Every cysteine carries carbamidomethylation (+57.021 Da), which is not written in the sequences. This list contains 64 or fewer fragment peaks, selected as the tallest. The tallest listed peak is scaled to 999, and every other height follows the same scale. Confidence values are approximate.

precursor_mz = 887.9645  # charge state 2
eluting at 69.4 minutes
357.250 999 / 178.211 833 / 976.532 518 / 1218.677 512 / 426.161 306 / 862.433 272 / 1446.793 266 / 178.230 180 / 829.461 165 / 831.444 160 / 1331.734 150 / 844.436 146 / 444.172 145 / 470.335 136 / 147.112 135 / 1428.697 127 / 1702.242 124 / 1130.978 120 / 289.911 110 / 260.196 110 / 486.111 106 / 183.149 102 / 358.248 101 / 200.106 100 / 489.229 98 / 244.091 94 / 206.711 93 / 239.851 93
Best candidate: EAQDIK[GG]FTEEIPLK
Posterior probability: 99%
Molecular formula: C79H127N19O27
Theoretical neutral mass: 1773.9149 Da
Mass error: -0.2 ppm
Bond coverage: 9 of 13
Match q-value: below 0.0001
Precursor neutral mass: 1773.914 Da
Annotated peaks:
y1	147.112
int. QD	244.091
y2	260.196
y3	357.250
b4-H2O	426.161
b4	444.172
y4	470.335
y7	829.461
y8	976.532
y9	1218.677
y10	1331.734
y11	1446.793

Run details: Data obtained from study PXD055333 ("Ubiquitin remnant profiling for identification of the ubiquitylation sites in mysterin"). Source organism: Homo sapiens. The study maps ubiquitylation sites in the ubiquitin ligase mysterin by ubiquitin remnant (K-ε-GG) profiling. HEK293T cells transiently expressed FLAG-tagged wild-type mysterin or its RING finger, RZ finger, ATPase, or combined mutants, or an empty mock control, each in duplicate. Proteolytic enzyme: trypsin. These are HCD spectra acquired on Orbitrap Fusion Lumos.